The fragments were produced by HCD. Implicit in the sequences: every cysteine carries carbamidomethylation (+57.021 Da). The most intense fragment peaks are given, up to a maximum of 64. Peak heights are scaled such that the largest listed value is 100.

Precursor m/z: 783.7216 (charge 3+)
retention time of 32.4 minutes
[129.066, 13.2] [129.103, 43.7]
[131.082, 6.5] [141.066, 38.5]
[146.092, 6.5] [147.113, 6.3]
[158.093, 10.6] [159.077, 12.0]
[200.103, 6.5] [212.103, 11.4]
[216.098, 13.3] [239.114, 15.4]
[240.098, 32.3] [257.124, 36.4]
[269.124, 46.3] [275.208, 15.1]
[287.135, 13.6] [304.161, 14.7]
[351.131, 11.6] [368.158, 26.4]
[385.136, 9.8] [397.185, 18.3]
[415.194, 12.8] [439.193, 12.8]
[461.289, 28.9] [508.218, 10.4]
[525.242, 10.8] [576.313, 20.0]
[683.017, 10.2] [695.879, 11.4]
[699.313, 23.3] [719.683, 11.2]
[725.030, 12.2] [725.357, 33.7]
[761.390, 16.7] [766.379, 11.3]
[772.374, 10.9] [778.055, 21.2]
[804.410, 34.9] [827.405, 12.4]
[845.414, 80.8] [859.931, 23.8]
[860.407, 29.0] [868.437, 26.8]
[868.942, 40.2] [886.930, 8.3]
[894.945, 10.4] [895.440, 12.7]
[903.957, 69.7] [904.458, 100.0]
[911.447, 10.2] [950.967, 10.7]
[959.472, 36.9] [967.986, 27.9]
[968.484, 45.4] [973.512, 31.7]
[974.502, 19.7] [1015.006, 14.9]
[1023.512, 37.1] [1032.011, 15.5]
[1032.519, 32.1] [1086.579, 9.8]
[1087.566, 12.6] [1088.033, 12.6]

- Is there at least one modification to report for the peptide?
  Nope.

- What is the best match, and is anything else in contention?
  GTQQQAQSMTTTIKPGDDWKK
Posterior probability: 99%

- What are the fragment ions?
  * 129.103 = y1-H2O
* 131.082 = a2
* 141.066 = b2-H2O
* 147.113 = y1
* 159.077 = b2
* 200.103 = int. QA
* 216.098 = int. QS
* 257.124 = int. QQ
* 269.124 = b3-H2O
* 275.208 = y2
* 287.135 = b3
* 385.136 = int. PGDD
* 397.185 = b4-H2O
* 415.194 = b4
* 461.289 = y3
* 525.242 = b5-H2O
* 576.313 = y4
* 699.313 = int. PGDDWK
* 778.055 = parent-NH3 3+
* 804.410 = y14 2+
* 827.405 = y7-H2O
* 845.414 = y7
* 859.931 = y15-NH3 2+
* 868.437 = y15 2+
* 868.942 = y15 2+ isotope
* 894.945 = y16-H2O 2+
* 895.440 = y16-NH3 2+
* 903.957 = y16 2+
* 904.458 = y16 2+ isotope
* 959.472 = y17-NH3 2+
* 967.986 = y17 2+
* 968.484 = y17 2+ isotope
* 973.512 = y8
* 1032.011 = y18 2+
* 1032.519 = y18 2+ isotope

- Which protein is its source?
  Probable ATP-dependent RNA helicase DDX6 (DDX6, P26196), residues 54 to 74.

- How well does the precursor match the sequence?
  The theoretical m/z is 783.7216, which gives an error of 0.0 ppm.